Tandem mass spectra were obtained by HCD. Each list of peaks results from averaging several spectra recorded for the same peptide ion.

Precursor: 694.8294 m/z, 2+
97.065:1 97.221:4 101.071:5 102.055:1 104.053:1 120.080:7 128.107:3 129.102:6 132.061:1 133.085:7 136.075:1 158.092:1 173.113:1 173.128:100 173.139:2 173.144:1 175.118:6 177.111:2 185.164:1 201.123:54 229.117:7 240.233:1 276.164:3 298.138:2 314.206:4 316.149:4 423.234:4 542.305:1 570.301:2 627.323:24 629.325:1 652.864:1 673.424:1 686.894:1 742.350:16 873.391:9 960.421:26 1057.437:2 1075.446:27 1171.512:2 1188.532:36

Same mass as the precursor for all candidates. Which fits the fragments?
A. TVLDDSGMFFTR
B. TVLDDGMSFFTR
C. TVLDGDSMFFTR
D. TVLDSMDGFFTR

Answer: D (TVLDSMDGFFTR). b and y ion matches: 9 for A, 9 for B, 9 for C and 12 for D.

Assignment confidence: high
Peak labels: M immonium at 104.05, F immonium at 120.08, y1-17 at 158.09, a2 at 173.13, y1 at 175.12, b2 at 201.12, int(LD) at 229.12, y2 at 276.16, int(LDS-18) at 298.14, b3 at 314.21, int(LDS) at 316.15, y3 at 423.23, y4 at 570.30, y5 at 627.32, y6 at 742.35, y7 at 873.39, y8 at 960.42, y9-18 at 1057.44, y9 at 1075.45, y10-17 at 1171.51, y10 at 1188.53